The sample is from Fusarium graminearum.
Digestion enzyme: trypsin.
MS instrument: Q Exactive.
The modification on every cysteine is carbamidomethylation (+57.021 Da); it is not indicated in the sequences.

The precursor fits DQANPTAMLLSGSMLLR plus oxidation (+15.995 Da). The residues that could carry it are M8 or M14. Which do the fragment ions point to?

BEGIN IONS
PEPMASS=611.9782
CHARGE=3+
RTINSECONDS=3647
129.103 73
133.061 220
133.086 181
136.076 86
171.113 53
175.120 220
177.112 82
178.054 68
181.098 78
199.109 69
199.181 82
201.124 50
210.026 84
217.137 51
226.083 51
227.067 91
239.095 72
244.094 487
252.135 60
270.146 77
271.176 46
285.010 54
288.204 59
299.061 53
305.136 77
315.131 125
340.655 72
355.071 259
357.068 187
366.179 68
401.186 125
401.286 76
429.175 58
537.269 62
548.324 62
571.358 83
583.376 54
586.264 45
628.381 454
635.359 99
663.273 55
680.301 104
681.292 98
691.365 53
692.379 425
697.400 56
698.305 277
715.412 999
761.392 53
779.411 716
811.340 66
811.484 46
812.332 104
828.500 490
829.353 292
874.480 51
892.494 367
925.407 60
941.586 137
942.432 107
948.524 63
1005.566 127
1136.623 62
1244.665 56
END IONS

The modified site is M14, giving DQANPTAMLLSGSM(+15.99)LLR. Supporting ion data: y6 at 692.379, y7 at 779.411 and y8 at 892.494. Fit: M14, not M8.

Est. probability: 99%
Fragment annotation: 171.113 (internal PT-CO), 175.120 (y1), 181.098 (internal PT-H2O), 199.109 (internal PT), 201.124 (internal LS), 226.083 (b2-H2O), 227.067 (b2-NH3), 244.094 (b2), 252.135 (internal PTA-H2O), 270.146 (internal PTA), 271.176 (y2-NH3), 288.204 (y2), 315.131 (b3), 401.186 (internal PTAM), 401.286 (y3), 429.175 (b4), 548.324 (y4), 571.358 (y5-CH4SO), 628.381 (y6-CH4SO), 635.359 (y5), 680.301 (b7-H2O), 681.292 (b7-NH3), 692.379 (y6), 715.412 (y7-CH4SO), 779.411 (y7), 811.340 (b8-H2O), 812.332 (b8-NH3), 828.500 (y8-CH4SO), 829.353 (b8), 874.480 (y8-H2O), 892.494 (y8), 925.407 (b9-NH3), 941.586 (y9-CH4SO), 942.432 (b9), 1136.623 (y10)